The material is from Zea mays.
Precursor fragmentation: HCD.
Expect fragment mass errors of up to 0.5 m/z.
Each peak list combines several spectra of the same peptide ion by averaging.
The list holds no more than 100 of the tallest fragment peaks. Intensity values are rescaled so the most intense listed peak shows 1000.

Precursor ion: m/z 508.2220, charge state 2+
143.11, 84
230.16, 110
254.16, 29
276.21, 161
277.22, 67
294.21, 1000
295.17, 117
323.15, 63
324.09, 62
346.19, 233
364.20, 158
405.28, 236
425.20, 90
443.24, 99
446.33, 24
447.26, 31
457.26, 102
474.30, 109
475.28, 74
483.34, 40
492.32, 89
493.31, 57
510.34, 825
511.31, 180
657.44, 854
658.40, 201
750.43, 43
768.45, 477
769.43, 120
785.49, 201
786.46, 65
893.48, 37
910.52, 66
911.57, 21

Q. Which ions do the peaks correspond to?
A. y2+ = 294.21, y5+ = 657.44, y4+ = 510.34, y6-NH3+ = 768.45, y3-H2O+ = 405.28, y5+ isotope = 658.40, y6+ = 785.49, y4+ isotope = 511.31, y2-H2O+ = 276.21, y6-NH3+ isotope = 769.43, y4-H2O+ = 492.32, y6+ isotope = 786.46

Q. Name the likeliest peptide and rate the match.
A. DDQFSEFK (confidence 0.99)

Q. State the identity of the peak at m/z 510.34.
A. Assignment for m/z 510.34: y4+, i.e. the last 4 residues (SEFK), charge 1+.

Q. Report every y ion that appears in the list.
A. y2, y4, y5 and y6.

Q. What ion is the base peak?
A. m/z 294.21 is due to y2+, that is, the last 2 residues (FK), charge 1+.